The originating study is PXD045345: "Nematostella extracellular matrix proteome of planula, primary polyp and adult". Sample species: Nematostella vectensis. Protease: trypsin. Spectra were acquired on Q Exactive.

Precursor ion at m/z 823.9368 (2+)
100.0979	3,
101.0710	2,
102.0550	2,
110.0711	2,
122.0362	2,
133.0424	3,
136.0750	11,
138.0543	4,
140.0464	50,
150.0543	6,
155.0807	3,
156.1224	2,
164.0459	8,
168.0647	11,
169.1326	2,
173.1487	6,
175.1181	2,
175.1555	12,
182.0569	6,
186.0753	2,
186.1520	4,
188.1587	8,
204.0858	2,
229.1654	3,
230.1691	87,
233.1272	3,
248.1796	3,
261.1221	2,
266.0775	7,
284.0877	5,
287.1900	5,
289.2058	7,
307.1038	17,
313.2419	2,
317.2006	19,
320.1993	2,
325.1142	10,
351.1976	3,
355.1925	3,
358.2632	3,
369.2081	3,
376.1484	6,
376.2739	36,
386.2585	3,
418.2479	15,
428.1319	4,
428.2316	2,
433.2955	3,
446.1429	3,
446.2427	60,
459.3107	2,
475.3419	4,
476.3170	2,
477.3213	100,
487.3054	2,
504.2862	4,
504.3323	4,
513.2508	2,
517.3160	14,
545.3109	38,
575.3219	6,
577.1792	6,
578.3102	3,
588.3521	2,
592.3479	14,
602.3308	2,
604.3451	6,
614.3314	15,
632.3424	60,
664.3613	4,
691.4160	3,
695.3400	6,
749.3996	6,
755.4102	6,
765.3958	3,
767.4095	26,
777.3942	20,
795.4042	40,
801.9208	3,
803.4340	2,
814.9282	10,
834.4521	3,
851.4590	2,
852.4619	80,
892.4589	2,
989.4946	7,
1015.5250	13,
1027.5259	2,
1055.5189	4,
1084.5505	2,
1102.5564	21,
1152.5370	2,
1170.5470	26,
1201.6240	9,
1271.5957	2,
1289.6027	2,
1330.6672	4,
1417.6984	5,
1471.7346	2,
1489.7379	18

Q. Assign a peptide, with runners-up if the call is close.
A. (tmt)-SEVSYPYDTK(tmt) - confident

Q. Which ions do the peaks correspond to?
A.
- immonium E, 102.0550
- immonium Y, 136.0750
- whole tag, 230.1691
- int YP-CO, 233.1272
- int YP, 261.1221
- a1+, 289.2058
- b1+, 317.2006
- y1-H2O+, 358.2632
- int PYD, 376.1484
- y1+, 376.2739
- a2+, 418.2479
- b2-H2O+, 428.2316
- b2+, 446.2427
- y2-H2O+, 459.3107
- y2+, 477.3213
- a3+, 517.3160
- b3+, 545.3109
- y3-NH3+, 575.3219
- y3+, 592.3479
- a4+, 604.3451
- b4-H2O+, 614.3314
- b4+, 632.3424
- y4+, 755.4102
- a5+, 767.4095
- b5-H2O+, 777.3942
- b5+, 795.4042
- prec-H2O++, 814.9282
- y5-H2O+, 834.4521
- y5+, 852.4619
- b6+, 892.4589
- y6+, 1015.5250
- a7+, 1027.5259
- b7+, 1055.5189
- y7-H2O+, 1084.5505
- y7+, 1102.5564
- b8-H2O+, 1152.5370
- b8+, 1170.5470
- y8+, 1201.6240
- b9+, 1271.5957
- y9+, 1330.6672